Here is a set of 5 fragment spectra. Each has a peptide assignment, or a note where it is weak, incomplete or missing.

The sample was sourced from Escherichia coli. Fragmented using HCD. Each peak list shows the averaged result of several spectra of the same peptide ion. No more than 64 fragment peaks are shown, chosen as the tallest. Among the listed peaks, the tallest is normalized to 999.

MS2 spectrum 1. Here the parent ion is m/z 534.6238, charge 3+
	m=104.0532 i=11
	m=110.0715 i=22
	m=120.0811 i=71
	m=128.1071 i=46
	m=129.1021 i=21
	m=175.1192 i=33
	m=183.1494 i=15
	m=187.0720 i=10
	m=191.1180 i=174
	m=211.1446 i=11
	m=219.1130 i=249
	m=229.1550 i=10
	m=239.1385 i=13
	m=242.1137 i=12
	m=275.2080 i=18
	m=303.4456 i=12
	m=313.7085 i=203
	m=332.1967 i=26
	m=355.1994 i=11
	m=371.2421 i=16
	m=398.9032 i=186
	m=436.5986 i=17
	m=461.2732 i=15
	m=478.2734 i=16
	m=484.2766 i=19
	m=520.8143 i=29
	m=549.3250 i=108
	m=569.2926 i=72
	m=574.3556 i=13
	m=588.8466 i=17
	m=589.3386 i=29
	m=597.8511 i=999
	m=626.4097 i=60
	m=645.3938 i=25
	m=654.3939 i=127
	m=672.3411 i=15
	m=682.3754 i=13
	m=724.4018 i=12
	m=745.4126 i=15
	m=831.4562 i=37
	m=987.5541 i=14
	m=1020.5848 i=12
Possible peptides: {"[+42.0106]-ITLNMGVGEAIADKK": 0.90}
PTMs: acetylation on the N-terminus
Share of listed intensity explained: 9%
Peak annotations:
	m=104.0532 i=11 [Imm-M]
	m=110.0715 i=22 [unassigned]
	m=120.0811 i=71 [unassigned]
	m=128.1071 i=46 [a1+]
	m=129.1021 i=21 [y1-H2O+]
	m=175.1192 i=33 [unassigned]
	m=183.1494 i=15 [unassigned]
	m=187.0720 i=10 [unassigned]
	m=191.1180 i=174 [unassigned]
	m=211.1446 i=11 [unassigned]
	m=219.1130 i=249 [unassigned]
	m=229.1550 i=10 [a2+]
	m=239.1385 i=13 [b2-H2O+]
	m=242.1137 i=12 [unassigned]
	m=275.2080 i=18 [y2+]
	m=303.4456 i=12 [unassigned]
	m=313.7085 i=203 [unassigned]
	m=332.1967 i=26 [unassigned]
	m=355.1994 i=11 [unassigned]
	m=371.2421 i=16 [unassigned]
	m=398.9032 i=186 [unassigned]
	m=436.5986 i=17 [unassigned]
	m=461.2732 i=15 [y4+]
	m=478.2734 i=16 [unassigned]
	m=484.2766 i=19 [b4+]
	m=520.8143 i=29 [unassigned]
	m=549.3250 i=108 [unassigned]
	m=569.2926 i=72 [unassigned]
	m=574.3556 i=13 [y5+]
	m=588.8466 i=17 [unassigned]
	m=589.3386 i=29 [unassigned]
	m=597.8511 i=999 [unassigned]
	m=626.4097 i=60 [unassigned]
	m=645.3938 i=25 [y6+]
	m=654.3939 i=127 [unassigned]
	m=672.3411 i=15 [b6+]
	m=682.3754 i=13 [unassigned]
	m=724.4018 i=12 [unassigned]
	m=745.4126 i=15 [unassigned]
	m=831.4562 i=37 [y8+]
	m=987.5541 i=14 [y10+]
	m=1020.5848 i=12 [unassigned]

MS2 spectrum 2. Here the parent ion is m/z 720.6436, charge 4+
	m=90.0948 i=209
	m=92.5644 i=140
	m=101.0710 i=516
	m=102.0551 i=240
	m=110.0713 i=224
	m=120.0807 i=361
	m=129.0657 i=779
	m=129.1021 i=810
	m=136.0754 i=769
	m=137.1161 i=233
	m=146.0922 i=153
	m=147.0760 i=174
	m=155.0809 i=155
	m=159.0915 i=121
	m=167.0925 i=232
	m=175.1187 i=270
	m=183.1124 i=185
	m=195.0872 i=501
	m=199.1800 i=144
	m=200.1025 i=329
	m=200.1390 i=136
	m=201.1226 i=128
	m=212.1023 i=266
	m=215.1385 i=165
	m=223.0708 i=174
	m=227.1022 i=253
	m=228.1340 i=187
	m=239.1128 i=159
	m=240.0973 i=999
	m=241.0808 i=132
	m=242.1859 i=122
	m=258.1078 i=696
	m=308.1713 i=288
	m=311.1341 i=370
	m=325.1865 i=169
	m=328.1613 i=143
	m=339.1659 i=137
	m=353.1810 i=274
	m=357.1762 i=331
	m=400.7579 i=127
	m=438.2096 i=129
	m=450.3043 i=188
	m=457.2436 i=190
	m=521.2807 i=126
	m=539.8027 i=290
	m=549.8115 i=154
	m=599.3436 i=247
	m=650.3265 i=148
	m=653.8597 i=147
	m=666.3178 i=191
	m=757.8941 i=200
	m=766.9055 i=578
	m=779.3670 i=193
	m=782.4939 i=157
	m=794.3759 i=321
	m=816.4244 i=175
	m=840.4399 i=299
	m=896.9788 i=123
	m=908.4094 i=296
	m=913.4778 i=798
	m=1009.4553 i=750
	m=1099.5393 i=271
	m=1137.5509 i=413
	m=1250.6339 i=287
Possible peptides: {"GHIINK[+8.0142]GEAIGVIAAQSIGEPGTQLTMR[+10.0083]": 0.70, "GHLINK[+8.0142]GEAIGVIAAQSIGEPGTQLTMR[+10.0083]": 0.15}
Peak annotations for the first candidate:
	m=90.0948 i=209 [unassigned]
	m=92.5644 i=140 [unassigned]
	m=101.0710 i=516 [Imm-Q]
	m=102.0551 i=240 [Imm-E]
	m=110.0713 i=224 [Imm-H]
	m=120.0807 i=361 [unassigned]
	m=129.0657 i=779 [unassigned]
	m=129.1021 i=810 [unassigned]
	m=136.0754 i=769 [unassigned]
	m=137.1161 i=233 [unassigned]
	m=146.0922 i=153 [unassigned]
	m=147.0760 i=174 [unassigned]
	m=155.0809 i=155 [unassigned]
	m=159.0915 i=121 [unassigned]
	m=167.0925 i=232 [a2+]
	m=175.1187 i=270 [unassigned]
	m=183.1124 i=185 [unassigned]
	m=195.0872 i=501 [b2+]
	m=199.1800 i=144 [unassigned]
	m=200.1025 i=329 [y3-H2O++]
	m=200.1390 i=136 [unassigned]
	m=201.1226 i=128 [unassigned]
	m=212.1023 i=266 [unassigned]
	m=215.1385 i=165 [unassigned]
	m=223.0708 i=174 [unassigned]
	m=227.1022 i=253 [unassigned]
	m=228.1340 i=187 [unassigned]
	m=239.1128 i=159 [unassigned]
	m=240.0973 i=999 [int(GEA-H2O)]
	m=241.0808 i=132 [unassigned]
	m=242.1859 i=122 [unassigned]
	m=258.1078 i=696 [int(GEA)]
	m=308.1713 i=288 [b3+]
	m=311.1341 i=370 [unassigned]
	m=325.1865 i=169 [unassigned]
	m=328.1613 i=143 [unassigned]
	m=339.1659 i=137 [unassigned]
	m=353.1810 i=274 [unassigned]
	m=357.1762 i=331 [unassigned]
	m=400.7579 i=127 [unassigned]
	m=438.2096 i=129 [unassigned]
	m=450.3043 i=188 [unassigned]
	m=457.2436 i=190 [y8++]
	m=521.2807 i=126 [unassigned]
	m=539.8027 i=290 [unassigned]
	m=549.8115 i=154 [b11++]
	m=599.3436 i=247 [b12++]
	m=650.3265 i=148 [y12++]
	m=653.8597 i=147 [unassigned]
	m=666.3178 i=191 [unassigned]
	m=757.8941 i=200 [unassigned]
	m=766.9055 i=578 [unassigned]
	m=779.3670 i=193 [unassigned]
	m=782.4939 i=157 [unassigned]
	m=794.3759 i=321 [unassigned]
	m=816.4244 i=175 [y7+]
	m=840.4399 i=299 [b8-NH3+]
	m=896.9788 i=123 [unassigned]
	m=908.4094 i=296 [unassigned]
	m=913.4778 i=798 [y8+]
	m=1009.4553 i=750 [unassigned]
	m=1099.5393 i=271 [y10+]
	m=1137.5509 i=413 [unassigned]
	m=1250.6339 i=287 [unassigned]

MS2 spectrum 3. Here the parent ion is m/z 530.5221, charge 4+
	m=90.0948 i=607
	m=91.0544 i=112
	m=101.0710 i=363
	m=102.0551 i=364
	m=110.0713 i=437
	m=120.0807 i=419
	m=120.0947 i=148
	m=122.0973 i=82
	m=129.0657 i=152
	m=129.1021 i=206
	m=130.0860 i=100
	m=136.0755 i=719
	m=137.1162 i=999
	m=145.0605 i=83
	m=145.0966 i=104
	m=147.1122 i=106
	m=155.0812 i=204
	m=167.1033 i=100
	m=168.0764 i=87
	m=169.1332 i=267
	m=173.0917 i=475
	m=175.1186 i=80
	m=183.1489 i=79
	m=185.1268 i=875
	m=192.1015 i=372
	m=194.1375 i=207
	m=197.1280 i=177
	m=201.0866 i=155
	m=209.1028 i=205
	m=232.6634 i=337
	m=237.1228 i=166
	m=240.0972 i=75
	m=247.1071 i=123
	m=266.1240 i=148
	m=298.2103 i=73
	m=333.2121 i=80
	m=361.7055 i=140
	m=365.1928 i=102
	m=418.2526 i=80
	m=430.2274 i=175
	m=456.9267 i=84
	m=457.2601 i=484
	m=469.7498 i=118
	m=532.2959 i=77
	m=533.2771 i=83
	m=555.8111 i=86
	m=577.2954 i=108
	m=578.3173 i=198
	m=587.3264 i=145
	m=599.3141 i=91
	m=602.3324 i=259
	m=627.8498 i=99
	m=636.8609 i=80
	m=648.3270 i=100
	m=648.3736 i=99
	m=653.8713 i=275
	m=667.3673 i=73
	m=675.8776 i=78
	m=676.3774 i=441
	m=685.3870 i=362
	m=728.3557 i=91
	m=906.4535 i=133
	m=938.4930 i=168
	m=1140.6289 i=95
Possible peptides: {"AHGVITASAGNHAQGVAFSSAR[+10.0083]": 0.90}
PTMs: a heavy SILAC label on R22
Share of listed intensity explained: 22%
Peak annotations:
	m=90.0948 i=607 [unassigned]
	m=91.0544 i=112 [unassigned]
	m=101.0710 i=363 [Imm-Q]
	m=102.0551 i=364 [unassigned]
	m=110.0713 i=437 [Imm-H]
	m=120.0807 i=419 [Imm-F]
	m=120.0947 i=148 [unassigned]
	m=122.0973 i=82 [unassigned]
	m=129.0657 i=152 [unassigned]
	m=129.1021 i=206 [unassigned]
	m=130.0860 i=100 [unassigned]
	m=136.0755 i=719 [unassigned]
	m=137.1162 i=999 [unassigned]
	m=145.0605 i=83 [unassigned]
	m=145.0966 i=104 [unassigned]
	m=147.1122 i=106 [unassigned]
	m=155.0812 i=204 [unassigned]
	m=167.1033 i=100 [unassigned]
	m=168.0764 i=87 [unassigned]
	m=169.1332 i=267 [unassigned]
	m=173.0917 i=475 [unassigned]
	m=175.1186 i=80 [unassigned]
	m=183.1489 i=79 [unassigned]
	m=185.1268 i=875 [y1+]
	m=192.1015 i=372 [unassigned]
	m=194.1375 i=207 [unassigned]
	m=197.1280 i=177 [unassigned]
	m=201.0866 i=155 [unassigned]
	m=209.1028 i=205 [b2+]
	m=232.6634 i=337 [unassigned]
	m=237.1228 i=166 [unassigned]
	m=240.0972 i=75 [unassigned]
	m=247.1071 i=123 [unassigned]
	m=266.1240 i=148 [b3+]
	m=298.2103 i=73 [unassigned]
	m=333.2121 i=80 [unassigned]
	m=361.7055 i=140 [unassigned]
	m=365.1928 i=102 [b4+]
	m=418.2526 i=80 [unassigned]
	m=430.2274 i=175 [y4+]
	m=456.9267 i=84 [unassigned]
	m=457.2601 i=484 [unassigned]
	m=469.7498 i=118 [unassigned]
	m=532.2959 i=77 [unassigned]
	m=533.2771 i=83 [unassigned]
	m=555.8111 i=86 [unassigned]
	m=577.2954 i=108 [y5+]
	m=578.3173 i=198 [unassigned]
	m=587.3264 i=145 [unassigned]
	m=599.3141 i=91 [unassigned]
	m=602.3324 i=259 [unassigned]
	m=627.8498 i=99 [unassigned]
	m=636.8609 i=80 [unassigned]
	m=648.3270 i=100 [y6+]
	m=648.3736 i=99 [unassigned]
	m=653.8713 i=275 [unassigned]
	m=667.3673 i=73 [unassigned]
	m=675.8776 i=78 [unassigned]
	m=676.3774 i=441 [unassigned]
	m=685.3870 i=362 [unassigned]
	m=728.3557 i=91 [unassigned]
	m=906.4535 i=133 [unassigned]
	m=938.4930 i=168 [unassigned]
	m=1140.6289 i=95 [unassigned]

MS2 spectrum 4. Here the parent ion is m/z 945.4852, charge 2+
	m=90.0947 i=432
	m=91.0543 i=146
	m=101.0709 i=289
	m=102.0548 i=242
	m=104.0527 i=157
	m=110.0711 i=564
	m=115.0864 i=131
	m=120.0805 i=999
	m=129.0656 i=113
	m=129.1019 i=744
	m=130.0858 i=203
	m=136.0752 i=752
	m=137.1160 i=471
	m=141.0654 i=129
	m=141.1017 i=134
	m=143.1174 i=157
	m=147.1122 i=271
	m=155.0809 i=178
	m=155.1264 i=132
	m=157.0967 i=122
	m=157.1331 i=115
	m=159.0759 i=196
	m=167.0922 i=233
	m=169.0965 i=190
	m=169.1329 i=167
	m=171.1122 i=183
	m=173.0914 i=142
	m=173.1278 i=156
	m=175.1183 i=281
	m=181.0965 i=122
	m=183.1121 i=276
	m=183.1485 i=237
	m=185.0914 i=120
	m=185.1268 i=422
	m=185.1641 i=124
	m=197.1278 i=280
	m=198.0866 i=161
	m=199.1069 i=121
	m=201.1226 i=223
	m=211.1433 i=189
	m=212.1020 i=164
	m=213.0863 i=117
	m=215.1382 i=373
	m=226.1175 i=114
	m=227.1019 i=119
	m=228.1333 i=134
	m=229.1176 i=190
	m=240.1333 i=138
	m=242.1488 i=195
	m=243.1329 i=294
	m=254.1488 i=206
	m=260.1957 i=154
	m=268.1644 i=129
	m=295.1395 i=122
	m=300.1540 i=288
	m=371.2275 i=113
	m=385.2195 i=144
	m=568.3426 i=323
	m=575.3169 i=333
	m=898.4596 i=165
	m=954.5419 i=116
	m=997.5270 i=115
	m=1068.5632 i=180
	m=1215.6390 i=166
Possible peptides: {"IEGVEFFAVNTDAQALR[+10.0083]": 0.99}
PTMs: a heavy SILAC label on R17
Share of listed intensity explained: 26%
Peak annotations:
	m=90.0947 i=432 [unassigned]
	m=91.0543 i=146 [unassigned]
	m=101.0709 i=289 [Imm-Q]
	m=102.0548 i=242 [Imm-E]
	m=104.0527 i=157 [unassigned]
	m=110.0711 i=564 [unassigned]
	m=115.0864 i=131 [unassigned]
	m=120.0805 i=999 [Imm-F]
	m=129.0656 i=113 [unassigned]
	m=129.1019 i=744 [unassigned]
	m=130.0858 i=203 [unassigned]
	m=136.0752 i=752 [unassigned]
	m=137.1160 i=471 [unassigned]
	m=141.0654 i=129 [unassigned]
	m=141.1017 i=134 [unassigned]
	m=143.1174 i=157 [unassigned]
	m=147.1122 i=271 [unassigned]
	m=155.0809 i=178 [unassigned]
	m=155.1264 i=132 [unassigned]
	m=157.0967 i=122 [unassigned]
	m=157.1331 i=115 [unassigned]
	m=159.0759 i=196 [unassigned]
	m=167.0922 i=233 [unassigned]
	m=169.0965 i=190 [unassigned]
	m=169.1329 i=167 [unassigned]
	m=171.1122 i=183 [unassigned]
	m=173.0914 i=142 [unassigned]
	m=173.1278 i=156 [unassigned]
	m=175.1183 i=281 [unassigned]
	m=181.0965 i=122 [unassigned]
	m=183.1121 i=276 [unassigned]
	m=183.1485 i=237 [unassigned]
	m=185.0914 i=120 [unassigned]
	m=185.1268 i=422 [y1+]
	m=185.1641 i=124 [unassigned]
	m=197.1278 i=280 [unassigned]
	m=198.0866 i=161 [unassigned]
	m=199.1069 i=121 [unassigned]
	m=201.1226 i=223 [unassigned]
	m=211.1433 i=189 [unassigned]
	m=212.1020 i=164 [unassigned]
	m=213.0863 i=117 [unassigned]
	m=215.1382 i=373 [a2+]
	m=226.1175 i=114 [unassigned]
	m=227.1019 i=119 [unassigned]
	m=228.1333 i=134 [unassigned]
	m=229.1176 i=190 [unassigned]
	m=240.1333 i=138 [unassigned]
	m=242.1488 i=195 [unassigned]
	m=243.1329 i=294 [b2+]
	m=254.1488 i=206 [unassigned]
	m=260.1957 i=154 [unassigned]
	m=268.1644 i=129 [unassigned]
	m=295.1395 i=122 [unassigned]
	m=300.1540 i=288 [b3+]
	m=371.2275 i=113 [unassigned]
	m=385.2195 i=144 [unassigned]
	m=568.3426 i=323 [y5+]
	m=575.3169 i=333 [unassigned]
	m=898.4596 i=165 [y8+]
	m=954.5419 i=116 [unassigned]
	m=997.5270 i=115 [y9+]
	m=1068.5632 i=180 [y10+]
	m=1215.6390 i=166 [y11+]

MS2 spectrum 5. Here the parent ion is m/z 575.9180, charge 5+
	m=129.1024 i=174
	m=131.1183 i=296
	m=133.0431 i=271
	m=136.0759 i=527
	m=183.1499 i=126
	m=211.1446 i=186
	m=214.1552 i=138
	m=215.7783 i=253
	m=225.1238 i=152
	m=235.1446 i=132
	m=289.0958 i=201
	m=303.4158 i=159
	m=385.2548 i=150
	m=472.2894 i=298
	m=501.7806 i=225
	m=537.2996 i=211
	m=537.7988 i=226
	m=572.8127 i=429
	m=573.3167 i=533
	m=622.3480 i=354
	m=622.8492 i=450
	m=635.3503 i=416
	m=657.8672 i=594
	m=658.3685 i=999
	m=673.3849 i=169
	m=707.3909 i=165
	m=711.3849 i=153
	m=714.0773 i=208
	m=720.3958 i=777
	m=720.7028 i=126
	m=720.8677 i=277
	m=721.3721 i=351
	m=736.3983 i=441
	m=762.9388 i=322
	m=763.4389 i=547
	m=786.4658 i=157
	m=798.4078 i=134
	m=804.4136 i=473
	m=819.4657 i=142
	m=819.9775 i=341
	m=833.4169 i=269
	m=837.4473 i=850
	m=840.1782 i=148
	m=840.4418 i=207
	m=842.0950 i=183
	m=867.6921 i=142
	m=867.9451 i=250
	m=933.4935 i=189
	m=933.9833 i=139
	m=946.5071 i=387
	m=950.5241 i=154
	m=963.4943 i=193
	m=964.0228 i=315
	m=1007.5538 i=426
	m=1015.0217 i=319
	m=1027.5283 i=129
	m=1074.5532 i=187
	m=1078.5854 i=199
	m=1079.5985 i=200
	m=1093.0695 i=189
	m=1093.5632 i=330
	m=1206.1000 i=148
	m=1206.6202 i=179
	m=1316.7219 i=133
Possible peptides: {"IRHPQEQLAAVAPLLC[+57.0215]AGITTYSPLR": 0.99}
PTMs: carbamidomethylation on C16
Share of listed intensity explained: 46%
Peak annotations:
	m=129.1024 i=174 [unassigned]
	m=131.1183 i=296 [unassigned]
	m=133.0431 i=271 [Imm-C(cam)]
	m=136.0759 i=527 [Imm-Y]
	m=183.1499 i=126 [unassigned]
	m=211.1446 i=186 [unassigned]
	m=214.1552 i=138 [unassigned]
	m=215.7783 i=253 [unassigned]
	m=225.1238 i=152 [unassigned]
	m=235.1446 i=132 [unassigned]
	m=289.0958 i=201 [int(C[+57.0215]AG)]
	m=303.4158 i=159 [unassigned]
	m=385.2548 i=150 [y3+]
	m=472.2894 i=298 [y4+]
	m=501.7806 i=225 [b8++]
	m=537.2996 i=211 [b9++]
	m=537.7988 i=226 [b9++ isotope]
	m=572.8127 i=429 [b10++]
	m=573.3167 i=533 [b10++ isotope]
	m=622.3480 i=354 [b11++]
	m=622.8492 i=450 [b11++ isotope]
	m=635.3503 i=416 [y5+]
	m=657.8672 i=594 [b12++]
	m=658.3685 i=999 [unassigned]
	m=673.3849 i=169 [unassigned]
	m=707.3909 i=165 [unassigned]
	m=711.3849 i=153 [unassigned]
	m=714.0773 i=208 [unassigned]
	m=720.3958 i=777 [unassigned]
	m=720.7028 i=126 [unassigned]
	m=720.8677 i=277 [unassigned]
	m=721.3721 i=351 [unassigned]
	m=736.3983 i=441 [y6+]
	m=762.9388 i=322 [b14++]
	m=763.4389 i=547 [b14++ isotope]
	m=786.4658 i=157 [unassigned]
	m=798.4078 i=134 [unassigned]
	m=804.4136 i=473 [unassigned]
	m=819.4657 i=142 [b15++]
	m=819.9775 i=341 [unassigned]
	m=833.4169 i=269 [unassigned]
	m=837.4473 i=850 [y7+]
	m=840.1782 i=148 [unassigned]
	m=840.4418 i=207 [unassigned]
	m=842.0950 i=183 [unassigned]
	m=867.6921 i=142 [unassigned]
	m=867.9451 i=250 [unassigned]
	m=933.4935 i=189 [y8-NH3+]
	m=933.9833 i=139 [unassigned]
	m=946.5071 i=387 [unassigned]
	m=950.5241 i=154 [y8+]
	m=963.4943 i=193 [unassigned]
	m=964.0228 i=315 [unassigned]
	m=1007.5538 i=426 [y9+]
	m=1015.0217 i=319 [unassigned]
	m=1027.5283 i=129 [unassigned]
	m=1074.5532 i=187 [unassigned]
	m=1078.5854 i=199 [y10+]
	m=1079.5985 i=200 [y10+ isotope]
	m=1093.0695 i=189 [unassigned]
	m=1093.5632 i=330 [unassigned]
	m=1206.1000 i=148 [unassigned]
	m=1206.6202 i=179 [unassigned]
	m=1316.7219 i=133 [unassigned]